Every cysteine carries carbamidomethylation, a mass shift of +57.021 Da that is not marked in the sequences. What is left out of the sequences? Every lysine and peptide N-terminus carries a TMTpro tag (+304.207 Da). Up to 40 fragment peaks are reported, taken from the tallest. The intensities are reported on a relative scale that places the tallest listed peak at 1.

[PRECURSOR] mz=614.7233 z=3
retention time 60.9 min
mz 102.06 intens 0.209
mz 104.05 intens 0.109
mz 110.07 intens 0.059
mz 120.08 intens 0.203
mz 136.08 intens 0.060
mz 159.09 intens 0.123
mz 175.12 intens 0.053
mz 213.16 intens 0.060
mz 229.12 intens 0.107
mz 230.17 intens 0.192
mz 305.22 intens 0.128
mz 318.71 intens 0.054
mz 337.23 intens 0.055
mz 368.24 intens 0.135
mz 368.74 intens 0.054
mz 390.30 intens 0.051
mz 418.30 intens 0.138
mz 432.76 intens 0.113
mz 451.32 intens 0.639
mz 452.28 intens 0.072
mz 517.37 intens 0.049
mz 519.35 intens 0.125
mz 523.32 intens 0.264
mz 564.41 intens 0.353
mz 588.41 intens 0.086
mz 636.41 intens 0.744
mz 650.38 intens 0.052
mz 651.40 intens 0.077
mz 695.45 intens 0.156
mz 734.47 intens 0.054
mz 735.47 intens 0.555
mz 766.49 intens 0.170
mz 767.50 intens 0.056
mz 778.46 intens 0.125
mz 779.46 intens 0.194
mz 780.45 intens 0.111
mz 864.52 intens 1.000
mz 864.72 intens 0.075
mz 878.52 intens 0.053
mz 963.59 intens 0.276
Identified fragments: 451.32: y1, 564.41: y2, 695.45: y3, 766.49: y4, 452.28: b1, 523.32: b2, 636.41: b3, 735.47: b4, 864.52: b5, 963.59: b6, 213.16: int LV, 229.12: int VE, 102.06: imm(E), 104.05: imm(M), 120.08: imm(F), 305.22: tag ion
Best match: FALVEVIAMIK 0.99
PTMs: only the fixed ones | Theoretical neutral mass: 1841.1346 Da | Mass error: +7.3 ppm | Matched intensity: 70% | Bond coverage: 10 of 10 | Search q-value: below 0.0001 | Species: Mus musculus | Residues the ladder does not order: none

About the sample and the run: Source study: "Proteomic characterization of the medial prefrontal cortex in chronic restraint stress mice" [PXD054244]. Sample from Mus musculus. Sample details: material: medial prefrontal cortex. Cleavage enzyme: trypsin. The instrument in this experiment was Orbitrap Fusion Lumos.